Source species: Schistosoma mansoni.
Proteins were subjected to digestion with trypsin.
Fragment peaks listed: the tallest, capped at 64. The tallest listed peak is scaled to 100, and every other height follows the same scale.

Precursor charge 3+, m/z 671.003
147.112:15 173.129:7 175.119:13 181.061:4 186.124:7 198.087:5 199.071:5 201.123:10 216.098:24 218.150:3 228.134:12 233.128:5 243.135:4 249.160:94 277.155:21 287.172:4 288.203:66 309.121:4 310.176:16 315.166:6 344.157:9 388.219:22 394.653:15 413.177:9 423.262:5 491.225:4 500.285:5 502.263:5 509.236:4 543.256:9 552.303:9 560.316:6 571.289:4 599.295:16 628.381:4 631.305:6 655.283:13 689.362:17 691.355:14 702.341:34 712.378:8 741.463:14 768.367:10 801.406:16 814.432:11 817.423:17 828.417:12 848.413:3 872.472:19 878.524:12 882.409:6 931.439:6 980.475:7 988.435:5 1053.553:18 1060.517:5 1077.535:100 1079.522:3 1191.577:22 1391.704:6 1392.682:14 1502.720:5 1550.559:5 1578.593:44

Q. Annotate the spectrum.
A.
- 147.112: y1
- 249.160: a2
- 277.155: b2
- 310.176: y2
- 344.157: int SQQ
- 423.262: y3
- 543.256: int HELY
- 552.303: y4
- 655.283: int PYQHE
- 689.362: y5
- 768.367: int PYQHEL
- 817.423: y6
- 980.475: y7
- 1060.517: y8-17
- 1077.535: y8
- 1191.577: y9
- 1391.704: y11
- 1502.720: y12-17

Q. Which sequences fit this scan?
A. YLSQQSLNPYQHELYK
Match confidence: very strong
Apparently also in the isolation window: GSGLFHIKPDLR, 2+, precursor 670.38. Ions: y1 175.119, y2 288.203, b4 315.166, y4 500.285, b6 599.295, y5 628.381, b7 712.378, y6 741.463, y7 878.524